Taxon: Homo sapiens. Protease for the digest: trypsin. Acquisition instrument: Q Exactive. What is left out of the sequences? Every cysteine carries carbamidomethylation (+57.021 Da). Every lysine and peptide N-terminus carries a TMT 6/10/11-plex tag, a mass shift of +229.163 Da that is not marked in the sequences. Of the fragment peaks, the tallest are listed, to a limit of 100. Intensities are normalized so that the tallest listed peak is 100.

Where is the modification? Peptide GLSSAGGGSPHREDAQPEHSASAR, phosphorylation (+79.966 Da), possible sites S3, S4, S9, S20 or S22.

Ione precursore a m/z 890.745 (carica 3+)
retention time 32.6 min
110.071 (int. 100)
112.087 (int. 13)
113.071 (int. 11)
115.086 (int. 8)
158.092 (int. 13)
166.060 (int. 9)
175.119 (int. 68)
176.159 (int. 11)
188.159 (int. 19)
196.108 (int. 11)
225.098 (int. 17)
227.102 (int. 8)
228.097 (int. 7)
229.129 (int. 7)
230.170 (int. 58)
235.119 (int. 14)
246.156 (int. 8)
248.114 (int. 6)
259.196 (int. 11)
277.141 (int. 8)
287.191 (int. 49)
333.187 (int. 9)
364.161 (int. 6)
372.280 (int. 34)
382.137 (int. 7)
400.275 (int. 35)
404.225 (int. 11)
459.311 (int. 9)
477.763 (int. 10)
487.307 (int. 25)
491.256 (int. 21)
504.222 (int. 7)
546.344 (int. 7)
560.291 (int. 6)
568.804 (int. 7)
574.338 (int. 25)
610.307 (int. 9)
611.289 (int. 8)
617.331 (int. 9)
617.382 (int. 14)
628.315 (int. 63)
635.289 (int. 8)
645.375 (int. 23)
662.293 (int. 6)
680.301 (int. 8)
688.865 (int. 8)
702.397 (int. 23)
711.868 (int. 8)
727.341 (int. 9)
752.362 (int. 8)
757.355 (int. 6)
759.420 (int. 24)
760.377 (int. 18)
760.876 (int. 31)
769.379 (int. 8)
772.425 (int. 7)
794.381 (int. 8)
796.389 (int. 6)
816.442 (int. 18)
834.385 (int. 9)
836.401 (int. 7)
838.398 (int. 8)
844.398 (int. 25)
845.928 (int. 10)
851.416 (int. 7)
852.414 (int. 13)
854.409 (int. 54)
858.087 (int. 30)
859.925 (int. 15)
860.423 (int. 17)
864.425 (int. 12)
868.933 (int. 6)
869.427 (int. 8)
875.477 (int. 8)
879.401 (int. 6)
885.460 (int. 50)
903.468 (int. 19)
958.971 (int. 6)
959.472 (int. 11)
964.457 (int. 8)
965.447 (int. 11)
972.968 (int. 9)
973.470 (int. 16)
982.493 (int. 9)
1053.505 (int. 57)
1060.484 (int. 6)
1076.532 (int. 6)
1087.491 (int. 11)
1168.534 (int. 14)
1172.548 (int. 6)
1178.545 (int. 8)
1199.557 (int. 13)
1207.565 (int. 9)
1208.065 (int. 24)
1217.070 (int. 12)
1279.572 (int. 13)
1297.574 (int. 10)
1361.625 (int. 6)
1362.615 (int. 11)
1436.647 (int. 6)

With the modification at S9, the peptide reads GLSSAGGGS[Phospho]PHREDAQPEHSASAR. Ion evidence (b4+ at 574.338, b5+ at 645.375 and b7+ at 759.420) fits S9, not S4. Looking at b3+ at 487.307, b4+ at 574.338 and b7+ at 759.420, the match is with S9, not with S3. Agreement with y6+ at 628.315, y8+ at 854.409 and y10+ at 1053.505 is found for S9 but not for S20.

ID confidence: firm
Marked peaks: 175.12: y1+, 246.16: y2+, 333.19: y3+, 404.23: y4+, 491.26: y5+, 628.32: y6+, 757.36: y7+, 854.41: y8+, 1053.51: y10+, 1168.53: y11+, 1297.57: y12+, 727.34: y13++, 844.40: y15++, 287.19: b1+, 400.28: b2+, 487.31: b3+, 574.34: b4+, 645.38: b5+, 702.40: b6+, 759.42: b7+, 816.44: b8+, 158.09: y1-NH3+, 229.13: y2-NH3+, 610.31: y6-H2O+, 611.29: y6-NH3+, 836.40: y8-H2O+, 964.46: y9-H2O+, 1279.57: y12-H2O+, 1436.65: y13-NH3+, 885.46: b9-H3PO4+, 560.29: b11-H3PO4++, 760.38: b14-H3PO4++, 859.93: b16-H3PO4++, 972.97: b18-H3PO4++, 259.20: a1+, 372.28: a2+, 459.31: a3+, 546.34: a4+, 617.38: a5+, 858.09: precursor-H3PO4+++, 225.10: int. HS, 227.10: int. PE, 235.12: int. PH, 364.16: int. PEH, 635.29: int. PHRED, 110.07: immonium H, 112.09: immonium R-NH3, 230.17: intact tag, 760.88: b14-H3PO4++ 13C, 860.42: b16-H3PO4++ 13C, 973.47: b18-H3PO4++ 13C